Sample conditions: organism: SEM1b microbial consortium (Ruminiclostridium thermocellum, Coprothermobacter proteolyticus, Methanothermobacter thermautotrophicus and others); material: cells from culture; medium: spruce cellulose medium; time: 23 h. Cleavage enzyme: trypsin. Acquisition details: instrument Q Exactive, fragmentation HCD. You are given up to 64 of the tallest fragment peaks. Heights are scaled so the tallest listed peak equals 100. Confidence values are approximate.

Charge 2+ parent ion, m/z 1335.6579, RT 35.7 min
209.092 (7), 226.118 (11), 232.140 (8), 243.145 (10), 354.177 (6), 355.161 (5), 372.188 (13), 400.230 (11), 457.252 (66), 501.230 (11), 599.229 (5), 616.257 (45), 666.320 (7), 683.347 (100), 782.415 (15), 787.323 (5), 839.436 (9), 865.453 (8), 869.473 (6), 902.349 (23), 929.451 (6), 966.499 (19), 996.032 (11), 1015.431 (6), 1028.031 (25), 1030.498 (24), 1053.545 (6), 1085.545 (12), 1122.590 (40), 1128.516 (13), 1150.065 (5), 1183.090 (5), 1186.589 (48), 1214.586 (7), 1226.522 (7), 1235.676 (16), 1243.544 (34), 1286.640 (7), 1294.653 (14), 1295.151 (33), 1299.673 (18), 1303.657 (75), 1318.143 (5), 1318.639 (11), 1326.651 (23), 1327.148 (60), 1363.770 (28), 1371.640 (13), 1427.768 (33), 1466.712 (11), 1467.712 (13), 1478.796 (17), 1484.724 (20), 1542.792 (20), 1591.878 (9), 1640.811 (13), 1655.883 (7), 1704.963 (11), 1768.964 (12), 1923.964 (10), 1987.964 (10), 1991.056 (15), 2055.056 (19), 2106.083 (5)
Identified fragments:
y2 +GR 232.140
y4 +PA 400.230
y5 +G 457.252
y7 +PE 683.347
y8 +V 782.415
y9 +M(ox) 929.451
y10 +T 1030.498
y12 +GV 1186.589
y13 +I 1299.673
y14 +K 1427.768
y15 +D 1542.792
y16 +I 1655.883
y17 +L 1768.964
y20 +GND 2055.056
y20^2 1028.031
y21^2 +N(deam) 1085.545
y22^2 +E 1150.065
y23^2 +E 1214.586
b2 +NK 243.145
b3 +E 372.188
b4 +E 501.230
b5 +N(deam) 616.257
b7 +GN 787.323
b8 +D 902.349
b9 +L 1015.431
b10 +I 1128.516
b11 +D 1243.544
b12 +K 1371.640
b13 +I 1484.724
b15 +GV 1640.811
b18 +TM(ox)V 1987.964
y7-NH3 666.320
y9-CH4SO 865.453
y10-CH4SO 966.499
y12-CH4SO 1122.590
y13-CH4SO 1235.676
y14-CH4SO 1363.770
y15-CH4SO 1478.796
y16-CH4SO 1591.878
y17-CH4SO 1704.963
y20-CH4SO 1991.056
y20-CH4SO^2 996.032
y21-CH4SO 2106.083
y21-CH4SO^2 1053.545
b2-NH3 226.118
b3-H2O 354.177
b3-NH3 355.161
b5-NH3 599.229
b11-NH3 1226.522
b13-H2O 1466.712
b18-CH4SO 1923.964
parent-CH4SO^2 1303.657
parent-H2O^2 1326.651
parent-NH3^2 1327.148
b13-H2O+i 1467.712
Rank 1: NKEEN(deam)GNDLIDKIGVTM(ox)VPEGPAGR
Match probability: 0.99
Runners-up: nothing close
PTMs: deamidation on N5 and oxidation on M17
Formula: C111H184N32O42S
Theoretical neutral mass: 2669.2967 Da
Bonds covered: 18 of 24
Protein: Extracellular solute-binding protein family 1 (Cthe_1020, A3DE73)
Order taken from the database: N1-K2, G6-N7, G14-V15, P19-E20, P22-A23, G24-R25